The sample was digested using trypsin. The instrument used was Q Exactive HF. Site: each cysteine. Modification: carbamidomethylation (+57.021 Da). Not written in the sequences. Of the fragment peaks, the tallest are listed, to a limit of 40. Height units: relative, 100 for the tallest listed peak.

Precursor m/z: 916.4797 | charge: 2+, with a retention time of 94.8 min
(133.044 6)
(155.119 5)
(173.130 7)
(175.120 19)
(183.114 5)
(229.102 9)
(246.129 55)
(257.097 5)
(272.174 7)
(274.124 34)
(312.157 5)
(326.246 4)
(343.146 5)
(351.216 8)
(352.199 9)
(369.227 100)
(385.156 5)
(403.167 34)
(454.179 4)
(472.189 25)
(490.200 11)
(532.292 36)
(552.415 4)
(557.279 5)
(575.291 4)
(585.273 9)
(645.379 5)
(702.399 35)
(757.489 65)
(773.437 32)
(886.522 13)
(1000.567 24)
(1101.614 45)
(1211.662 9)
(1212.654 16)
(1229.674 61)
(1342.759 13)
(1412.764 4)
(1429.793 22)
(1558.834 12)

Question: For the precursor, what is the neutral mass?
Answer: 1830.945 Da; that is (m/z − 1.00728) times 2.

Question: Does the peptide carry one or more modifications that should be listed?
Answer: None.

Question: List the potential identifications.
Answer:
1. CLESIQTNLAGLYPPR (0.99)

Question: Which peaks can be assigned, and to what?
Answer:
175.120 y1
272.174 y2
369.227 y3
532.292 y4
645.379 y5
702.399 y6
773.437 y7
886.522 y8
1000.567 y9
1101.614 y10
1229.674 y11
1342.759 y12
1429.793 y13
1558.834 y14
274.124 b2
403.167 b3
490.200 b4
351.216 y3-H2O
352.199 y3-NH3
1211.662 y11-H2O
1212.654 y11-NH3
1412.764 y13-NH3
385.156 b3-H2O
472.189 b4-H2O
585.273 b5-H2O
133.044 a1
246.129 a2

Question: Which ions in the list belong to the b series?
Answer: b2, b3 and b4.

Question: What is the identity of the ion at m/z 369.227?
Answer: The annotation at m/z 369.227 is y3, which stands for the last 3 residues (PPR), charge 1+.